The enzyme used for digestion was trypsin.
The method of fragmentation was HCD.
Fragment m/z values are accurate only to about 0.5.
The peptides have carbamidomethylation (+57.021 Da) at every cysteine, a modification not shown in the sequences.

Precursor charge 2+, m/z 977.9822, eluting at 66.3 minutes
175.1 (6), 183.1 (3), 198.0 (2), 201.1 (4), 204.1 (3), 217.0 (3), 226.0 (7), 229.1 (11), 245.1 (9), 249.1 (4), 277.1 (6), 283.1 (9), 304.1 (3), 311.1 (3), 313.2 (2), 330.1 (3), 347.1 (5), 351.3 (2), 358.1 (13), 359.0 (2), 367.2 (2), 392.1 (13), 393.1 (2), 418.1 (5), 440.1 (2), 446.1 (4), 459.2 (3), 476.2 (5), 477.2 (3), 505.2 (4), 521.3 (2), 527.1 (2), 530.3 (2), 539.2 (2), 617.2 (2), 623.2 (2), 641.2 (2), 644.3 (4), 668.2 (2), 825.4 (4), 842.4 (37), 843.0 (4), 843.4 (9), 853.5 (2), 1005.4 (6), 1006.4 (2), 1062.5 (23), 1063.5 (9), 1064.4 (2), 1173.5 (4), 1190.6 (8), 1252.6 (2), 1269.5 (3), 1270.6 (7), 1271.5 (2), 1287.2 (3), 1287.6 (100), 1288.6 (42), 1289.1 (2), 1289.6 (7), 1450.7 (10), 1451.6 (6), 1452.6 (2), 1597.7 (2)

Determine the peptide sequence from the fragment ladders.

For precursor m/z 977.9822 and charge 2+: neutral mass 1953.950 Da.

y series, C-terminal end first, starting from the mass of water plus a proton (19.018):
y1 175.1: +156.1 = R
y2 304.1: +129.0 = E
y4 530.3: +226.2 = a gap that could be E + P, or L/I + L/I
y5 617.2: +86.9 = S
y7 842.4: +225.2 = a gap that could be K/Q + P
y8 1005.4: +163.0 = Y
y9 1062.5: +57.1 = G
y10 1190.6: +128.1 = K/Q
y11 1287.6: +97.0 = P
y12 1450.7: +163.1 = Y
y13 1597.7: +147.0 = F
Gap from the last y ion to MH+: 357.3 = an open gap

b ions: N-terminus first, starting mass one proton (1.007):
b2 229.1: +228.1 = a gap that could be D + L/I, or E + V, or M + P, or N + N
b3 358.1: +129.0 = E
b4 505.2: +147.1 = F
b5 668.2: +163.0 = Y

The steps fix <gap 228.1>EFYP(K/Q)GY<gap 225.2>S<gap 226.2>ER, where a mass stands for residues that they leave open.

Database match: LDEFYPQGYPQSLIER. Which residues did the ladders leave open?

228.1: LD, 228.111 by calculation
225.2: PQ, 225.111 by calculation
226.2: LI, 226.168 by calculation
The whole peptide comes to 1953.947 Da, against 1953.950 measured.

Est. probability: 99%
Identified fragments: y1 = 175.1, a2 = 201.1, b2 = 229.1, y2 = 304.1, a3 = 330.1, b3 = 358.1, b3 isotope = 359.0, b4 = 505.2, y4 = 530.3, y5 = 617.2, y11++ = 644.3, b5 = 668.2, y7-NH3 = 825.4, y7 = 842.4, y8 = 1005.4, y8 isotope = 1006.4, y9 = 1062.5, y9 isotope = 1063.5, y10-NH3 = 1173.5, y10 = 1190.6, y11-NH3 = 1270.6, y11-NH3 isotope = 1271.5, y11 = 1287.6, y11 isotope = 1288.6, y12 = 1450.7, y12 isotope = 1451.6, y13 = 1597.7